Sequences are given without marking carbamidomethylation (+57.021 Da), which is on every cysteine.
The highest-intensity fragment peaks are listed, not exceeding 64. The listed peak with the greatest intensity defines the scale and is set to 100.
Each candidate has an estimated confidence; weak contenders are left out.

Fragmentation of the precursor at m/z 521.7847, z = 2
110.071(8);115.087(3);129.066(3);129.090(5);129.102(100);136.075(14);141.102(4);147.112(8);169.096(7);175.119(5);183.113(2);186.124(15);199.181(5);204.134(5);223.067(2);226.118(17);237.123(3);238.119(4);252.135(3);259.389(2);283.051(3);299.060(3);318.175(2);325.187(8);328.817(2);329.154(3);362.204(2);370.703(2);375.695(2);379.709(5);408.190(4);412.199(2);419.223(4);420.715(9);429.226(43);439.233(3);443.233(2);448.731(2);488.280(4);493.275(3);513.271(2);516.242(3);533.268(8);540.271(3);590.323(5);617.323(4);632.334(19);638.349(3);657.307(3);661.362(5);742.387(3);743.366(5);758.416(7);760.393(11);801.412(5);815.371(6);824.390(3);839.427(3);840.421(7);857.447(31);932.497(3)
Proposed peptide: GKPQVNTNGK
How sure: high
Chemical formula: C43H75N15O15
Precursor mass error: -1.8 ppm
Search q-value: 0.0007
Fragment annotation:
110.071(8) unassigned;115.087(3) unassigned;129.066(3) unassigned;129.090(5) unassigned;129.102(100) y1-H2O;136.075(14) unassigned;141.102(4) unassigned;147.112(8) y1;169.096(7) b2-NH3;175.119(5) unassigned;183.113(2) unassigned;186.124(15) b2;199.181(5) unassigned;204.134(5) y2;223.067(2) unassigned;226.118(17) int. PQ;237.123(3) unassigned;238.119(4) unassigned;252.135(3) unassigned;259.389(2) unassigned;283.051(3) unassigned;299.060(3) unassigned;318.175(2) y3;325.187(8) int. PQV;328.817(2) unassigned;329.154(3) unassigned;362.204(2) unassigned;370.703(2) unassigned;375.695(2) unassigned;379.709(5) unassigned;408.190(4) unassigned;412.199(2) unassigned;419.223(4) y4;420.715(9) y8-NH3++;429.226(43) y8++;439.233(3) unassigned;443.233(2) unassigned;448.731(2) b9++;488.280(4) unassigned;493.275(3) y9++;513.271(2) precursor-NH3++;516.242(3) y5-NH3;533.268(8) y5;540.271(3) unassigned;590.323(5) unassigned;617.323(4) unassigned;632.334(19) y6;638.349(3) unassigned;657.307(3) unassigned;661.362(5) unassigned;742.387(3) y7-H2O;743.366(5) y7-NH3;758.416(7) unassigned;760.393(11) y7;801.412(5) unassigned;815.371(6) unassigned;824.390(3) unassigned;839.427(3) b8;840.421(7) y8-NH3;857.447(31) y8;932.497(3) unassigned

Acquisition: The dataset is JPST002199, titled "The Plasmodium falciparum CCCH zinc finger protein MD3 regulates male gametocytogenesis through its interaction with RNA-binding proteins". Recorded for this sample: organism: Plasmodium falciparum. Proteolytic enzyme: trypsin. Which fragmentation method? HCD.